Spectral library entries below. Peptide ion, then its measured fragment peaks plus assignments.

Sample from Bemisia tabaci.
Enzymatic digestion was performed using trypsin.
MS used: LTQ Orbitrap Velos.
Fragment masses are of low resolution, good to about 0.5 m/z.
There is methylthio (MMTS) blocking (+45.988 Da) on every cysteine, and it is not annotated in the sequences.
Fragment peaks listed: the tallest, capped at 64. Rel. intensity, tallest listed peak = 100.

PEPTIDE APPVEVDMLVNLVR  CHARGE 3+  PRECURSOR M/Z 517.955
m/z=260.3, ab=4 / m/z=274.3, ab=13, label=y2 / m/z=301.0, ab=8 / m/z=329.9, ab=4 / m/z=353.5, ab=3
m/z=357.6, ab=5 / m/z=367.6, ab=4 / m/z=386.7, ab=3 / m/z=387.6, ab=10 / m/z=410.1, ab=31
m/z=411.3, ab=5 / m/z=417.2, ab=4 / m/z=420.5, ab=4 / m/z=423.1, ab=6 / m/z=424.0, ab=22
m/z=454.0, ab=5 / m/z=468.0, ab=3 / m/z=474.3, ab=3 / m/z=476.9, ab=28, label=b9^2+ / m/z=480.5, ab=6, label=y8^2+
m/z=482.5, ab=5 / m/z=483.8, ab=7 / m/z=484.4, ab=4, label=y4-17 / m/z=488.4, ab=11 / m/z=489.4, ab=5
m/z=490.5, ab=6 / m/z=494.5, ab=9, label=b5 / m/z=495.4, ab=3, label=b5 isotope / m/z=496.2, ab=5 / m/z=499.3, ab=8
m/z=500.3, ab=11 / m/z=501.6, ab=100, label=y4 / m/z=502.3, ab=36 / m/z=503.3, ab=4 / m/z=508.8, ab=16
m/z=526.2, ab=4 / m/z=563.2, ab=5 / m/z=564.0, ab=6 / m/z=565.4, ab=3 / m/z=583.4, ab=13, label=b11^2+ or y5-17
m/z=593.3, ab=5, label=b6 / m/z=600.4, ab=52, label=y5 / m/z=601.4, ab=6, label=y5 isotope / m/z=620.1, ab=4 / m/z=622.9, ab=4
m/z=640.0, ab=25, label=b12^2+ / m/z=647.4, ab=4 / m/z=658.4, ab=17 / m/z=659.5, ab=5 / m/z=676.5, ab=10
m/z=689.6, ab=12, label=b13^2+ / m/z=692.4, ab=12, label=y12^2+ / m/z=706.4, ab=18 / m/z=707.4, ab=5 / m/z=708.4, ab=13, label=b7
m/z=709.5, ab=3, label=b7 isotope / m/z=713.5, ab=9, label=y6 / m/z=733.3, ab=11 / m/z=839.3, ab=42, label=b8 / m/z=840.4, ab=10, label=b8 isotope
m/z=846.4, ab=7 / m/z=952.4, ab=28, label=b9 / m/z=953.4, ab=8, label=b9 isotope / m/z=1165.5, ab=4
How sure: almost certain

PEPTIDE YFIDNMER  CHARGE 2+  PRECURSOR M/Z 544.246
m/z=175.1, ab=2 / m/z=238.3, ab=1 / m/z=283.3, ab=41, label=a2 / m/z=284.3, ab=4 / m/z=298.3, ab=1
m/z=304.3, ab=3, label=y2 / m/z=311.4, ab=34, label=b2 / m/z=312.3, ab=4 / m/z=324.4, ab=12 / m/z=325.3, ab=1
m/z=389.5, ab=1 / m/z=424.4, ab=6, label=b3 / m/z=435.4, ab=3, label=y3 / m/z=436.5, ab=1 / m/z=499.3, ab=2
m/z=511.3, ab=1 / m/z=521.5, ab=3, label=b4-18 / m/z=526.5, ab=3 / m/z=527.3, ab=1 / m/z=530.4, ab=1
m/z=532.0, ab=5 / m/z=533.2, ab=2 / m/z=534.4, ab=2 / m/z=535.5, ab=7, label=precursor-18^2+ / m/z=536.2, ab=2
m/z=549.2, ab=3, label=y4 / m/z=555.9, ab=2 / m/z=600.5, ab=1 / m/z=602.9, ab=1 / m/z=612.9, ab=1
m/z=631.3, ab=1 / m/z=634.3, ab=1 / m/z=636.2, ab=1 / m/z=637.3, ab=1 / m/z=645.0, ab=4
m/z=652.1, ab=1 / m/z=654.5, ab=26 / m/z=655.4, ab=3 / m/z=661.0, ab=19 / m/z=661.8, ab=2
m/z=664.3, ab=36, label=y5 / m/z=665.2, ab=8, label=y5 isotope / m/z=674.3, ab=2 / m/z=687.8, ab=2 / m/z=737.4, ab=1
m/z=767.2, ab=2 / m/z=777.3, ab=100, label=y6 / m/z=778.3, ab=28, label=y6 isotope / m/z=913.3, ab=1 / m/z=924.3, ab=4, label=y7
m/z=925.3, ab=2, label=y7 isotope / m/z=997.5, ab=3 / m/z=998.4, ab=2
How sure: almost certain

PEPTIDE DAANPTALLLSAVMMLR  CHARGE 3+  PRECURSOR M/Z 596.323
m/z=175.1, ab=5, label=y1 / m/z=187.0, ab=8, label=b2 / m/z=258.3, ab=8, label=b3 / m/z=288.4, ab=22, label=y2 / m/z=325.6, ab=5
m/z=372.4, ab=25, label=b4 / m/z=404.5, ab=5, label=y7^2+ / m/z=419.4, ab=62, label=y3 / m/z=420.5, ab=10, label=y3 isotope / m/z=434.5, ab=12, label=b9^2+
m/z=460.9, ab=11, label=y8^2+ / m/z=490.9, ab=39, label=b10^2+ / m/z=517.1, ab=7 / m/z=525.4, ab=33, label=b11-18^2+ / m/z=534.3, ab=28, label=b11^2+
m/z=550.3, ab=99, label=y4 / m/z=551.3, ab=22, label=y4 isotope / m/z=552.2, ab=9 / m/z=560.2, ab=5 / m/z=561.0, ab=92, label=b12-18^2+
m/z=568.4, ab=5 / m/z=569.7, ab=10, label=b12^2+ / m/z=570.4, ab=6, label=b6 / m/z=578.3, ab=6 / m/z=584.7, ab=12
m/z=609.4, ab=8, label=y11^2+ / m/z=610.5, ab=7 / m/z=619.5, ab=72, label=b13^2+ / m/z=641.3, ab=6, label=b7 / m/z=649.4, ab=100, label=y5
m/z=650.3, ab=20, label=y5 isotope / m/z=676.5, ab=5 / m/z=685.0, ab=56, label=b14^2+ / m/z=696.4, ab=5 / m/z=699.4, ab=11
m/z=700.0, ab=7 / m/z=708.6, ab=69, label=y13^2+ / m/z=720.4, ab=44, label=y6 / m/z=721.4, ab=7, label=y6 isotope / m/z=741.5, ab=7, label=b15-18^2+
m/z=749.6, ab=8 / m/z=750.6, ab=40, label=b15^2+ / m/z=754.5, ab=27, label=b8 / m/z=755.6, ab=21 / m/z=756.4, ab=8
m/z=757.1, ab=7 / m/z=765.4, ab=14, label=y14^2+ / m/z=766.0, ab=14 / m/z=792.1, ab=14, label=y15-18^2+ / m/z=794.5, ab=6
m/z=801.1, ab=48, label=y15^2+ / m/z=807.3, ab=78, label=y7 or b16^2+ / m/z=808.5, ab=11 / m/z=866.6, ab=11 / m/z=867.4, ab=41, label=b9
m/z=868.5, ab=8, label=b9 isotope / m/z=920.4, ab=12, label=y8 / m/z=980.4, ab=12, label=b10 / m/z=981.4, ab=7, label=b10 isotope / m/z=1007.3, ab=7
m/z=1049.5, ab=8 / m/z=1120.5, ab=11 / m/z=1138.5, ab=8, label=b12 / m/z=1237.5, ab=9, label=b13
How sure: almost certain

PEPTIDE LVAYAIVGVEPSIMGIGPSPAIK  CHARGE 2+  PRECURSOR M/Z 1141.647
m/z=490.3, ab=3, label=a5 / m/z=518.2, ab=3, label=b5 / m/z=526.9, ab=3 / m/z=603.4, ab=3, label=a6 / m/z=614.5, ab=3
m/z=617.4, ab=9 / m/z=631.3, ab=8, label=b6 / m/z=669.3, ab=25, label=y7 / m/z=670.5, ab=5, label=y7 isotope / m/z=705.5, ab=3
m/z=730.4, ab=9, label=b7 / m/z=773.5, ab=5 / m/z=787.4, ab=11, label=b8 / m/z=788.5, ab=3, label=b8 isotope / m/z=839.4, ab=10, label=y9
m/z=840.4, ab=7 / m/z=886.6, ab=15, label=b9 / m/z=887.5, ab=7, label=b9 isotope / m/z=916.4, ab=3 / m/z=917.6, ab=5
m/z=970.3, ab=14, label=y10 / m/z=971.3, ab=8, label=y10 isotope / m/z=982.5, ab=3 / m/z=1009.6, ab=4 / m/z=1012.1, ab=3
m/z=1015.4, ab=27, label=b10 / m/z=1016.4, ab=7, label=b10 isotope / m/z=1035.7, ab=4, label=y21^2+ / m/z=1057.7, ab=4 / m/z=1106.0, ab=3
m/z=1111.4, ab=4 / m/z=1120.3, ab=3 / m/z=1122.0, ab=6 / m/z=1123.6, ab=4 / m/z=1124.4, ab=3
m/z=1218.7, ab=3 / m/z=1225.8, ab=6 / m/z=1267.5, ab=100, label=y13 / m/z=1268.6, ab=55, label=y13 isotope / m/z=1295.8, ab=3
m/z=1312.6, ab=6, label=b13 / m/z=1313.6, ab=4, label=b13 isotope / m/z=1345.1, ab=5 / m/z=1379.8, ab=6 / m/z=1396.6, ab=58, label=y14
m/z=1397.5, ab=39, label=y14 isotope / m/z=1420.9, ab=3 / m/z=1443.5, ab=9, label=b14 / m/z=1444.4, ab=8, label=b14 isotope / m/z=1454.8, ab=5
m/z=1455.7, ab=5 / m/z=1495.7, ab=13, label=y15 / m/z=1496.6, ab=7, label=y15 isotope / m/z=1552.7, ab=39, label=y16 / m/z=1553.7, ab=37, label=y16 isotope
m/z=1613.9, ab=31, label=b16 / m/z=1614.7, ab=21, label=b16 isotope / m/z=1651.8, ab=7, label=y17 / m/z=1652.7, ab=11, label=b17-18 / m/z=1671.8, ab=4
m/z=1764.8, ab=3, label=y18 / m/z=1765.9, ab=3, label=y18 isotope / m/z=1855.0, ab=4, label=b19 / m/z=1855.8, ab=7
How sure: almost certain

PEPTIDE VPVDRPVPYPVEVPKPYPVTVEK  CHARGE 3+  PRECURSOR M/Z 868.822
m/z=560.7, ab=13, label=b10^2+ / m/z=568.4, ab=8 / m/z=579.4, ab=27, label=y10^2+ / m/z=610.3, ab=12, label=b11^2+ / m/z=625.5, ab=16
m/z=629.0, ab=21, label=y11^2+ / m/z=639.4, ab=16 / m/z=672.4, ab=18, label=y6 / m/z=675.0, ab=58, label=b12^2+ / m/z=675.9, ab=11
m/z=693.5, ab=12, label=y12^2+ / m/z=710.5, ab=9 / m/z=724.4, ab=19, label=b13^2+ / m/z=732.4, ab=54, label=y19^3+ / m/z=738.3, ab=13
m/z=763.4, ab=25, label=b7 / m/z=764.5, ab=16, label=b7 isotope / m/z=791.5, ab=18, label=y14^2+ / m/z=805.2, ab=9 / m/z=836.1, ab=34
m/z=836.9, ab=11, label=b15^2+ / m/z=851.5, ab=11 / m/z=860.2, ab=13 / m/z=882.4, ab=13 / m/z=921.6, ab=12, label=y16^2+
m/z=924.5, ab=16 / m/z=925.5, ab=11 / m/z=932.4, ab=85, label=y8 / m/z=933.4, ab=53, label=y8 isotope / m/z=934.5, ab=9
m/z=967.2, ab=11, label=b17^2+ / m/z=1011.4, ab=11 / m/z=1012.5, ab=9 / m/z=1019.5, ab=10, label=y18^2+ / m/z=1023.4, ab=54, label=b9
m/z=1024.4, ab=20, label=b9 isotope / m/z=1025.4, ab=9 / m/z=1061.5, ab=8 / m/z=1065.3, ab=21, label=b19^2+ / m/z=1066.2, ab=11
m/z=1097.5, ab=9, label=y19^2+ / m/z=1098.5, ab=10 / m/z=1106.7, ab=25, label=b20-18^2+ / m/z=1107.6, ab=9 / m/z=1115.7, ab=22, label=b20^2+
m/z=1116.6, ab=11 / m/z=1156.3, ab=11 / m/z=1157.5, ab=100, label=y10 / m/z=1158.5, ab=83, label=y10 isotope / m/z=1159.5, ab=26
m/z=1165.3, ab=28, label=b21^2+ / m/z=1166.1, ab=10 / m/z=1219.5, ab=10, label=b11 / m/z=1220.5, ab=19, label=b22-18^2+ / m/z=1221.6, ab=10
m/z=1229.7, ab=43, label=b22^2+ / m/z=1230.5, ab=17 / m/z=1239.5, ab=8 / m/z=1348.6, ab=38, label=b12 / m/z=1349.6, ab=30, label=b12 isotope
m/z=1350.5, ab=12 / m/z=1447.7, ab=51, label=b13 / m/z=1448.5, ab=50, label=b13 isotope / m/z=1449.6, ab=23
How sure: almost certain

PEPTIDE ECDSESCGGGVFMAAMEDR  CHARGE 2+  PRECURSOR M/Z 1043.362
m/z=419.3, ab=12, label=y3 / m/z=550.2, ab=30, label=y4 / m/z=551.3, ab=6, label=y4 isotope / m/z=621.3, ab=47, label=y5 / m/z=622.3, ab=6, label=y5 isotope
m/z=692.3, ab=56, label=y6 / m/z=693.3, ab=13, label=y6 isotope / m/z=823.4, ab=55, label=y7 / m/z=824.3, ab=15, label=y7 isotope / m/z=828.0, ab=8, label=b7-18
m/z=867.3, ab=6 / m/z=942.2, ab=8, label=b9-18 / m/z=960.0, ab=7, label=b9 / m/z=970.4, ab=100, label=y8 / m/z=971.4, ab=37, label=y8 isotope
m/z=972.5, ab=15 / m/z=998.6, ab=7 / m/z=999.3, ab=13, label=b10-18 / m/z=1007.3, ab=6 / m/z=1011.5, ab=7
m/z=1016.9, ab=7 / m/z=1025.3, ab=18 / m/z=1026.3, ab=12 / m/z=1027.4, ab=7 / m/z=1069.4, ab=19, label=y9
m/z=1070.4, ab=9, label=y9 isotope / m/z=1080.1, ab=9 / m/z=1081.1, ab=10 / m/z=1098.2, ab=21, label=b11-18 / m/z=1099.3, ab=8, label=b11-18 isotope
m/z=1116.2, ab=20, label=b11 / m/z=1117.2, ab=10, label=b11 isotope / m/z=1126.4, ab=27, label=y10 / m/z=1127.5, ab=14, label=y10 isotope / m/z=1183.4, ab=21, label=y11
m/z=1184.5, ab=14, label=y11 isotope / m/z=1227.2, ab=8 / m/z=1240.4, ab=51, label=y12 / m/z=1241.4, ab=26, label=y12 isotope / m/z=1242.4, ab=12
m/z=1245.1, ab=18 / m/z=1246.3, ab=8 / m/z=1263.2, ab=12, label=b12 / m/z=1264.3, ab=11, label=b12 isotope / m/z=1359.6, ab=9
m/z=1376.2, ab=12, label=b13-18 / m/z=1377.4, ab=6, label=b13-18 isotope / m/z=1389.5, ab=28, label=y13 / m/z=1390.4, ab=16, label=y13 isotope / m/z=1391.4, ab=10
m/z=1394.3, ab=17, label=b13 / m/z=1395.2, ab=7, label=b13 isotope / m/z=1447.2, ab=9, label=b14-18 / m/z=1448.3, ab=6, label=b14-18 isotope / m/z=1465.3, ab=13, label=b14
m/z=1466.3, ab=11, label=b14 isotope / m/z=1476.4, ab=40, label=y14 / m/z=1477.4, ab=30, label=y14 isotope / m/z=1478.5, ab=8 / m/z=1518.3, ab=10, label=b15-18
m/z=1536.3, ab=7, label=b15 / m/z=1537.3, ab=16 / m/z=1667.4, ab=10, label=b16 / m/z=1668.3, ab=7, label=b16 isotope
How sure: almost certain